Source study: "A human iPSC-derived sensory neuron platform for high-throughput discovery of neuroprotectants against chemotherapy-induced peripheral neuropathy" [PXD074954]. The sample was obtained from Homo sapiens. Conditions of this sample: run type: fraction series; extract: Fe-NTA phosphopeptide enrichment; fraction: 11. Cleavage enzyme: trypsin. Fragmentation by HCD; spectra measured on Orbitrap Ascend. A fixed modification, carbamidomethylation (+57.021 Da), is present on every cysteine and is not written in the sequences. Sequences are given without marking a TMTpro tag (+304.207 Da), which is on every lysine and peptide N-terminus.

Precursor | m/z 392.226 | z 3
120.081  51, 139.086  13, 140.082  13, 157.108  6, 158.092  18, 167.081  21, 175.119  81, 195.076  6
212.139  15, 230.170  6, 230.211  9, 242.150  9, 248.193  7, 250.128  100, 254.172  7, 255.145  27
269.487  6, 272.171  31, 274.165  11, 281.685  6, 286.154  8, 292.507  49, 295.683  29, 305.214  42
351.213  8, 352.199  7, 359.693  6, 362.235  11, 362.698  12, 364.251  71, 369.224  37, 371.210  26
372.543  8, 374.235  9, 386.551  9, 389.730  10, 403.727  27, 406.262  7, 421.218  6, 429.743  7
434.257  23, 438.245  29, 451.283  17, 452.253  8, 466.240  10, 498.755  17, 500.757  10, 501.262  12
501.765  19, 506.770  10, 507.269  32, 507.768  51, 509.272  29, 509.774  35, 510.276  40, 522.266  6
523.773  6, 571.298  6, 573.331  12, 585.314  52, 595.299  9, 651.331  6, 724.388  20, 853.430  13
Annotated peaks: 120.08: immonium F, 157.11: y1-H2O, 158.09: y1-NH3, 175.12: y1, 255.15: y2-NH3, 272.17: y2, 295.68: b2++, 305.21: cleaved tag, 351.21: y3-H2O, 352.20: y3-NH3, 362.70: y6-NH3++, 369.22: y3, 371.21: y6++, 386.55: precursor-NH3+++, 403.73: b4++, 406.26: a1, 421.22: y4-NH3, 434.26: b1, 438.25: y4, 452.25: b5++, 573.33: b2-NH3, 585.31: y5, 724.39: y6-NH3
Likeliest peptide: ERFS[Dehydrated]PPR
Conf.: 0.90
PTMs: dehydration on S4
Formula: C47[13C]7H84N14[15N]2O13
Theoretical neutral mass: 1173.6579 Da
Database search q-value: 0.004
Protein: Serrate RNA effector molecule homolog (SRRT, Q9BXP5)
Residues: 64-70
Precursor neutral mass: 1173.656 Da